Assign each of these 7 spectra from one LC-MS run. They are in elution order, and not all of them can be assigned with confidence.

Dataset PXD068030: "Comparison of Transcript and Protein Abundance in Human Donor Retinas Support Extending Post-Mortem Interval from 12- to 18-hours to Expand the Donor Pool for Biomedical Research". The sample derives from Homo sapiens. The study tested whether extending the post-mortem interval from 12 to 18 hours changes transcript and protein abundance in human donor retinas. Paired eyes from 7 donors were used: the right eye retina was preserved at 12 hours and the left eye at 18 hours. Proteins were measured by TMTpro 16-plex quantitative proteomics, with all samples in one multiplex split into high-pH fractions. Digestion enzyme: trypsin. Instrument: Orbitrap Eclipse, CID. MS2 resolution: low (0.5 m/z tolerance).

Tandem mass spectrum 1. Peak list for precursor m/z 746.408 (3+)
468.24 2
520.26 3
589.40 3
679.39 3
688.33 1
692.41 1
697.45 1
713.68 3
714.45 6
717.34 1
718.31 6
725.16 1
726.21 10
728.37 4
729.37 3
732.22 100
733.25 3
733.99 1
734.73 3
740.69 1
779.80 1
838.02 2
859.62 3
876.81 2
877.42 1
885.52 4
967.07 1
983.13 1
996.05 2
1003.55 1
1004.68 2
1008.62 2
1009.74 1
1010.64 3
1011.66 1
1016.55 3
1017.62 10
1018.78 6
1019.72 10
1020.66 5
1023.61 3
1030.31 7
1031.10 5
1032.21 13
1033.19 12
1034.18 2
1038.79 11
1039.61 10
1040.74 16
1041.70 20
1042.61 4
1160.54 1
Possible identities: unknown

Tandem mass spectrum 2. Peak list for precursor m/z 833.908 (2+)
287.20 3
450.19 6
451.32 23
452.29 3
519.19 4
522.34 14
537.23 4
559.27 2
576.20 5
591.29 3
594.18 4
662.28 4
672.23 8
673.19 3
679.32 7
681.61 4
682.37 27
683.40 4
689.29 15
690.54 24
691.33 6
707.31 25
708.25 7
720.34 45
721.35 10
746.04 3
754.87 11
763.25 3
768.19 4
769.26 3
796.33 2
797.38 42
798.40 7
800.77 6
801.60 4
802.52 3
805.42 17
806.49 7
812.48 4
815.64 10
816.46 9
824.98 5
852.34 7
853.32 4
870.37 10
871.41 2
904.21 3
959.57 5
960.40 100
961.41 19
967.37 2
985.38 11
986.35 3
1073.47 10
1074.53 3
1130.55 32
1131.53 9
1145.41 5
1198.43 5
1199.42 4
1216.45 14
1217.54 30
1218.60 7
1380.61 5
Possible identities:
* TGQYSGIYDC[+57.0215]AK[+304.2071] | 99%
Peak assignments:
287.20 3 b3
450.19 6 b4
451.32 23 y1
452.29 3 y1 M+1
519.19 4 b5-H2O
522.34 14 y2
537.23 4 b5
559.27 2 ?
576.20 5 b6-H2O
591.29 3 ?
594.18 4 b6
662.28 4 ?
672.23 8 ?
673.19 3 ?
679.32 7 a7
681.61 4 ?
682.37 27 y3
683.40 4 y3 M+1
689.29 15 b7-H2O
690.54 24 ?
691.33 6 ?
707.31 25 b7
708.25 7 b7 M+1
720.34 45 ?
721.35 10 ?
746.04 3 ?
754.87 11 y10^2
763.25 3 ?
768.19 4 ?
769.26 3 ?
796.33 2 ?
797.38 42 y4
798.40 7 y4 M+1
800.77 6 ?
801.60 4 ?
802.52 3 ?
805.42 17 ?
806.49 7 ?
812.48 4 ?
815.64 10 ?
816.46 9 ?
824.98 5 prec-H2O^2
852.34 7 b8-H2O
853.32 4 ?
870.37 10 b8
871.41 2 b8 M+1
904.21 3 ?
959.57 5 ?
960.40 100 y5
961.41 19 y5 M+1
967.37 2 b9-H2O
985.38 11 b9
986.35 3 b9 M+1
1073.47 10 y6
1074.53 3 y6 M+1
1130.55 32 y7
1131.53 9 y7 M+1
1145.41 5 b10
1198.43 5 b11-H2O
1199.42 4 ?
1216.45 14 b11
1217.54 30 y8
1218.60 7 y8 M+1
1380.61 5 y9

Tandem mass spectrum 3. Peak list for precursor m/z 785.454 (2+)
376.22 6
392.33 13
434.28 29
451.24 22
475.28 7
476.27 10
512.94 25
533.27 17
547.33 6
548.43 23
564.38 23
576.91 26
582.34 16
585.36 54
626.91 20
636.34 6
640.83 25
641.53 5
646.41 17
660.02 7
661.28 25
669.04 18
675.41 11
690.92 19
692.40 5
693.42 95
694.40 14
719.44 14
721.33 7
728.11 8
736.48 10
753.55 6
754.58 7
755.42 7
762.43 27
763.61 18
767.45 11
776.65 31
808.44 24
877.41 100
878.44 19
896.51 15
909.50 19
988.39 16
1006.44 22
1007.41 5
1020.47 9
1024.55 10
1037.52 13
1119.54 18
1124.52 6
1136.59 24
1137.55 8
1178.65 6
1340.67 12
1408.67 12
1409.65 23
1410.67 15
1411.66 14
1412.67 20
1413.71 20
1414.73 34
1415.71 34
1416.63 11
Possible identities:
* [+304.2071]-EVQTN[+0.9840]ELK[+304.2071] | 99%
Peak assignments:
376.22 6 ?
392.33 13 ?
434.28 29 b1
451.24 22 y1
475.28 7 ?
476.27 10 ?
512.94 25 ?
533.27 17 b2
547.33 6 y2-NH3
548.43 23 ?
564.38 23 y2
576.91 26 ?
582.34 16 ?
585.36 54 ?
626.91 20 ?
636.34 6 ?
640.83 25 ?
641.53 5 ?
646.41 17 ?
660.02 7 ?
661.28 25 b3
669.04 18 ?
675.41 11 y3-H2O
690.92 19 ?
692.40 5 ?
693.42 95 y3
694.40 14 y3 M+1
719.44 14 ?
721.33 7 ?
728.11 8 ?
736.48 10 ?
753.55 6 ?
754.58 7 ?
755.42 7 ?
762.43 27 b4
763.61 18 ?
767.45 11 ?
776.65 31 prec-H2O^2
808.44 24 y4
877.41 100 b5
878.44 19 b5 M+1
896.51 15 ?
909.50 19 y5
988.39 16 b6-H2O
1006.44 22 b6
1007.41 5 b6 M+1
1020.47 9 ?
1024.55 10 ?
1037.52 13 y6
1119.54 18 b7
1124.52 6 ?
1136.59 24 y7
1137.55 8 y7 M+1
1178.65 6 ?
1340.67 12 ?
1408.67 12 ?
1409.65 23 ?
1410.67 15 ?
1411.66 14 ?
1412.67 20 ?
1413.71 20 ?
1414.73 34 ?
1415.71 34 ?
1416.63 11 ?

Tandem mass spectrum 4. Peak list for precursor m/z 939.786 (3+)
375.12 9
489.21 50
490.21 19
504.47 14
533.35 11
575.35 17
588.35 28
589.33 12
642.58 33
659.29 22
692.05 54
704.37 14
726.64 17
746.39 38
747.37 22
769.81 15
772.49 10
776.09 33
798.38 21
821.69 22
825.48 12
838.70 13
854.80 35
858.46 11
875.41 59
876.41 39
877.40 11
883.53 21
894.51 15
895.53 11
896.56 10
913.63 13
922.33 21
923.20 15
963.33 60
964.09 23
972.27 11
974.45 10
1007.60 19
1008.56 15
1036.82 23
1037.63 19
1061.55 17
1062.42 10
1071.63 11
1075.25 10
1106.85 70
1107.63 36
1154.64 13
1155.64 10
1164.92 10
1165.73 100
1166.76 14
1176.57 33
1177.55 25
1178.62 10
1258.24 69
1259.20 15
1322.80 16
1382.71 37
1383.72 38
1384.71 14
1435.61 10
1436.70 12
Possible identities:
* [+304.2071]-AGAAN[+0.9840]GFLM[+15.9949]EVC[+57.0215]VDSVESAVNAER | 95%
Peak assignments:
375.12 9 y3
489.21 50 y4
490.21 19 y4 M+1
504.47 14 ?
533.35 11 ?
575.35 17 b4
588.35 28 y5
589.33 12 y5 M+1
642.58 33 ?
659.29 22 y6
692.05 54 b11^2
704.37 14 ?
726.64 17 ?
746.39 38 y7
747.37 22 ?
769.81 15 ?
772.49 10 ?
776.09 33 ?
798.38 21 ?
821.69 22 b13^2
825.48 12 ?
838.70 13 ?
854.80 35 ?
858.46 11 ?
875.41 59 y8
876.41 39 y8 M+1
877.40 11 ?
883.53 21 ?
894.51 15 b7
895.53 11 b7 M+1
896.56 10 ?
913.63 13 b15-H2O^2
922.33 21 b15^2
923.20 15 ?
963.33 60 ?
964.09 23 ?
972.27 11 b16^2
974.45 10 y9
1007.60 19 b8
1008.56 15 b8 M+1
1036.82 23 b17^2
1037.63 19 ?
1061.55 17 y10
1062.42 10 y10 M+1
1071.63 11 ?
1075.25 10 ?
1106.85 70 ?
1107.63 36 ?
1154.64 13 b9
1155.64 10 b9 M+1
1164.92 10 b20^2
1165.73 100 ?
1166.76 14 ?
1176.57 33 y11
1177.55 25 y11 M+1
1178.62 10 ?
1258.24 69 ?
1259.20 15 ?
1322.80 16 ?
1382.71 37 b11
1383.72 38 b11 M+1
1384.71 14 ?
1435.61 10 y13
1436.70 12 y13 M+1

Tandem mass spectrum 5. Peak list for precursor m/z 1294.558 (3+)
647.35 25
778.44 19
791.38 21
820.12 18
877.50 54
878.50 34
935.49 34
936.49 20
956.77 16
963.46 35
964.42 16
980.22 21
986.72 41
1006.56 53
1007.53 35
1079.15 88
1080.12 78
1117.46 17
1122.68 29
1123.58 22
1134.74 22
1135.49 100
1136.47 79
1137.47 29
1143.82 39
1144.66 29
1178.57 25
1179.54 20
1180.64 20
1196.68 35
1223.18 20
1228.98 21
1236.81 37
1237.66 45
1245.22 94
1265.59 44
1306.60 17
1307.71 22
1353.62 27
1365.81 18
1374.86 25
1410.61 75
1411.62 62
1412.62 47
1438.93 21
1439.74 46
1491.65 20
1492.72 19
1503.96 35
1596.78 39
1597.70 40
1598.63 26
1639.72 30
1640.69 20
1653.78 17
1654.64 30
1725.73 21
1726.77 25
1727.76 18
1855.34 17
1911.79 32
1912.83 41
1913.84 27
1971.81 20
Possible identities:
* [+304.2071]-NVEMVEGDQGQM[+15.9949]C[+57.0215]INMEWGAFGDN[+0.9840]GC[+57.0215]LDDIR | 90%
Peak assignments:
647.35 25 b3
778.44 19 b4
791.38 21 y6
820.12 18 b12^2
877.50 54 b5
878.50 34 b5 M+1
935.49 34 ?
936.49 20 ?
956.77 16 ?
963.46 35 y8
964.42 16 y8 M+1
980.22 21 ?
986.72 41 ?
1006.56 53 b6
1007.53 35 b6 M+1
1079.15 88 b16^2
1080.12 78 ?
1117.46 17 y10-H2O
1122.68 29 y19^2
1123.58 22 ?
1134.74 22 b17-H2O^2
1135.49 100 y10
1136.47 79 y10 M+1
1137.47 29 ?
1143.82 39 b17^2
1144.66 29 ?
1178.57 25 b8
1179.54 20 b8 M+1
1180.64 20 ?
1196.68 35 ?
1223.18 20 ?
1228.98 21 ?
1236.81 37 b18^2
1237.66 45 ?
1245.22 94 ?
1265.59 44 ?
1306.60 17 b9
1307.71 22 ?
1353.62 27 y12
1365.81 18 ?
1374.86 25 ?
1410.61 75 y13
1411.62 62 y13 M+1
1412.62 47 ?
1438.93 21 y25^2
1439.74 46 ?
1491.65 20 b11
1492.72 19 b11 M+1
1503.96 35 ?
1596.78 39 y14
1597.70 40 y14 M+1
1598.63 26 ?
1639.72 30 ?
1640.69 20 ?
1653.78 17 ?
1654.64 30 ?
1725.73 21 y15
1726.77 25 y15 M+1
1727.76 18 ?
1855.34 17 ?
1911.79 32 b14
1912.83 41 b14 M+1
1913.84 27 ?
1971.81 20 ?

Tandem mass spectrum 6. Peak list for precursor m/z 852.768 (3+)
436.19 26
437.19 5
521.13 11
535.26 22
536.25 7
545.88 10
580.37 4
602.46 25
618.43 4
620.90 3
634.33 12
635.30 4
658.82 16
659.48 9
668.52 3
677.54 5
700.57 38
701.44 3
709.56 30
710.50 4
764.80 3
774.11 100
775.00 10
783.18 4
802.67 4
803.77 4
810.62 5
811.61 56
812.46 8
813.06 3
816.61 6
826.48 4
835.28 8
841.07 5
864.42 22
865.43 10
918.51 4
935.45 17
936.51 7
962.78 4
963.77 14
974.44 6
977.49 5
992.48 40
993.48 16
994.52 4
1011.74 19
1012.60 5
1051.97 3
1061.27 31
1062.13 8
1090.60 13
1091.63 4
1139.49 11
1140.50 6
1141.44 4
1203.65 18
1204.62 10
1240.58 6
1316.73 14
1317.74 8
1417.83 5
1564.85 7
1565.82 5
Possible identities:
* [+304.2071]-ELAN[+0.9840]DELILTFGADDVVC[+57.0215]TR | 95%
Peak assignments:
436.19 26 y3
437.19 5 y3 M+1
521.13 11 ?
535.26 22 y4
536.25 7 y4 M+1
545.88 10 b7^2
580.37 4 ?
602.46 25 b8^2
618.43 4 b3
620.90 3 y11^2
634.33 12 y5
635.30 4 y5 M+1
658.82 16 ?
659.48 9 ?
668.52 3 ?
677.54 5 y12^2
700.57 38 b10-H2O^2
701.44 3 ?
709.56 30 b10^2
710.50 4 ?
764.80 3 ?
774.11 100 b11-H2O^2
775.00 10 ?
783.18 4 b11^2
802.67 4 ?
803.77 4 ?
810.62 5 ?
811.61 56 b12^2
812.46 8 ?
813.06 3 ?
816.61 6 ?
826.48 4 ?
835.28 8 ?
841.07 5 ?
864.42 22 y7
865.43 10 y7 M+1
918.51 4 y8-NH3
935.45 17 y8
936.51 7 y8 M+1
962.78 4 ?
963.77 14 ?
974.44 6 y9-H2O
977.49 5 b6
992.48 40 y9
993.48 16 y9 M+1
994.52 4 ?
1011.74 19 b16^2
1012.60 5 ?
1051.97 3 ?
1061.27 31 b17^2
1062.13 8 ?
1090.60 13 b7
1091.63 4 b7 M+1
1139.49 11 y10
1140.50 6 y10 M+1
1141.44 4 ?
1203.65 18 b8
1204.62 10 b8 M+1
1240.58 6 y11
1316.73 14 b9
1317.74 8 b9 M+1
1417.83 5 b10
1564.85 7 b11
1565.82 5 b11 M+1

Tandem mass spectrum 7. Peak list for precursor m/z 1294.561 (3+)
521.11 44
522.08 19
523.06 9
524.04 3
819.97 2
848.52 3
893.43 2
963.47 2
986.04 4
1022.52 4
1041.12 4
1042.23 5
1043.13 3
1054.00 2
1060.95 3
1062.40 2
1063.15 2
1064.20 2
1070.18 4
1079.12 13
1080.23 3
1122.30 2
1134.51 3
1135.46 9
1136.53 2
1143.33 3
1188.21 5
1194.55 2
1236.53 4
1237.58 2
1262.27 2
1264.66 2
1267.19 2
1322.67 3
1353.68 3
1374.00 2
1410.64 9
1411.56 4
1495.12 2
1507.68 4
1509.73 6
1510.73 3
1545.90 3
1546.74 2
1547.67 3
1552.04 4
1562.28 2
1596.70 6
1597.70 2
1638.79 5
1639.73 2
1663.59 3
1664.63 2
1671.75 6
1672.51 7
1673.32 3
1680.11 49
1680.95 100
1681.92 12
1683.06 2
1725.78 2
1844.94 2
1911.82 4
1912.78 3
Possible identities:
* [+304.2071]-NVEM[+15.9949]VEGDQGQMC[+57.0215]INMEWGAFGDN[+0.9840]GC[+57.0215]LDDIR | 95%
Peak assignments:
521.11 44 ?
522.08 19 ?
523.06 9 ?
524.04 3 ?
819.97 2 ?
848.52 3 y7
893.43 2 b5
963.47 2 y8
986.04 4 y17^2
1022.52 4 b6
1041.12 4 ?
1042.23 5 ?
1043.13 3 ?
1054.00 2 ?
1060.95 3 ?
1062.40 2 ?
1063.15 2 ?
1064.20 2 ?
1070.18 4 ?
1079.12 13 b16^2
1080.23 3 ?
1122.30 2 ?
1134.51 3 b17-H2O^2
1135.46 9 y10
1136.53 2 y10 M+1
1143.33 3 ?
1188.21 5 y20^2
1194.55 2 b8
1236.53 4 b18^2
1237.58 2 ?
1262.27 2 ?
1264.66 2 ?
1267.19 2 ?
1322.67 3 b9
1353.68 3 y12
1374.00 2 ?
1410.64 9 y13
1411.56 4 y13 M+1
1495.12 2 y26^2
1507.68 4 b11
1509.73 6 ?
1510.73 3 ?
1545.90 3 ?
1546.74 2 ?
1547.67 3 ?
1552.04 4 ?
1562.28 2 ?
1596.70 6 y14
1597.70 2 y14 M+1
1638.79 5 b12
1639.73 2 b12 M+1
1663.59 3 ?
1664.63 2 ?
1671.75 6 ?
1672.51 7 ?
1673.32 3 ?
1680.11 49 ?
1680.95 100 ?
1681.92 12 ?
1683.06 2 ?
1725.78 2 y15
1844.94 2 ?
1911.82 4 b14
1912.78 3 b14 M+1